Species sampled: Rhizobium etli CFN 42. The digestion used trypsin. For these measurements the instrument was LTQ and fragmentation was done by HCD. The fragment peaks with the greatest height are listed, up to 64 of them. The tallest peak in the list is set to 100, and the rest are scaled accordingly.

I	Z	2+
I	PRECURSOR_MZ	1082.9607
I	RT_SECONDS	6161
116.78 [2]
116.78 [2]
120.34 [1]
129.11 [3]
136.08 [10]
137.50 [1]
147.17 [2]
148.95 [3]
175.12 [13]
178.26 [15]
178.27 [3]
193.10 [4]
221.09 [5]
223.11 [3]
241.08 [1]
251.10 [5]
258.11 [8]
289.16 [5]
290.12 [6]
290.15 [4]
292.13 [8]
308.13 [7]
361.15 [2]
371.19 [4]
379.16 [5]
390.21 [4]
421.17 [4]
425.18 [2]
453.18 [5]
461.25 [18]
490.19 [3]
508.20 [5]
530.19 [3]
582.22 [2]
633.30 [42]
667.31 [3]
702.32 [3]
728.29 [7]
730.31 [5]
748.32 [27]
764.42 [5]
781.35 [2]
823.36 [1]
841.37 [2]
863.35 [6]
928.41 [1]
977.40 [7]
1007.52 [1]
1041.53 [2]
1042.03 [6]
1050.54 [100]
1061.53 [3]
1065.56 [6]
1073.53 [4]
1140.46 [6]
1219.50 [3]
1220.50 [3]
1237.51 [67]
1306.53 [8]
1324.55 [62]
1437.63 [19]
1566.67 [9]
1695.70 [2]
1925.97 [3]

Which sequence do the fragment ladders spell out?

A neutral mass of 2163.907 Da follows from the precursor at m/z 1082.9607 with charge 2+.

The y series goes from the C-terminus, and its starting value is water plus a proton (19.018):
y1 175.12: +156.10 = R
y? 289.16: +114.04 = perhaps N, or G + G
y? 390.21: +101.05 = T
y? 461.25: +71.04 = A
y? 633.30: +172.05 = tentatively D + G, order unknown
y? 748.32: +115.02 = perhaps D
y? 863.35: +115.03 = D
y? 977.40: +114.05 = N
y? 1140.46: +163.06 = Y
y? 1237.51: +97.05 = P
y? 1324.55: +87.04 = S
y? 1437.63: +113.08 = L/I
y? 1566.67: +129.04 = E
Final y -> MH+: 598.24 = a gap (residues unknown)

Series: b; read from: N-terminus; start: a proton (1.007):
b2 221.09: +220.08 = tentatively G + Y, order unknown
b3 308.13: +87.04 = S
b? 728.29: +420.16 = a gap (residues unknown)
b? 841.37: +113.08 = L/I
b? 928.41: +87.04 = S

Across the two ladders, b 308.13 to the complement of y 1566.67: 291.12 = tentatively Q + Y, order unknown

What the steps support is [220.08 Da]S[291.12 Da]ELSPYND[115.02 Da][172.05 Da]AT[114.04 Da]R; they leave the rest open. Leu and Ile weigh the same, so both are written L.

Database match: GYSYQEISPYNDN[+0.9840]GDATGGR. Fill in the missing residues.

GY accounts for the 220.08 gap (calc. 220.085).
YQ accounts for the 291.12 gap (calc. 291.122).
N[+0.9840] accounts for the 115.02 gap (calc. 115.027).
GD accounts for the 172.05 gap (calc. 172.048).
GG accounts for the 114.04 gap (calc. 114.043).
Calculated mass 2163.898 Da; observed 2163.907 Da.

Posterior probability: 99%
Marked peaks:
* 136.08 = Imm-Y
* 175.12 = y1
* 193.10 = a2
* 221.09 = b2
* 223.11 = YS-28 internal
* 251.10 = YS internal
* 258.11 = QE internal
* 289.16 = y3
* 290.12 = b3-18
* 292.13 = YQ internal
* 308.13 = b3
* 361.15 = SYQ-18 internal
* 371.19 = QEI internal
* 379.16 = SYQ internal
* 390.21 = y4
* 421.17 = YQE internal
* 453.18 = b4-18
* 461.25 = y5
* 490.19 = PYND internal
* 508.20 = SYQE internal
* 582.22 = b5-17
* 633.30 = y7
* 728.29 = b6
* 730.31 = y8-18
* 748.32 = y8
* 823.36 = b7-18
* 841.37 = b7
* 863.35 = y9
* 928.41 = b8
* 977.40 = y10
* 1140.46 = y11
* 1219.50 = y12-18
* 1220.50 = y12-17
* 1237.51 = y12
* 1306.53 = y13-18
* 1324.55 = y13
* 1437.63 = y14
* 1566.67 = y15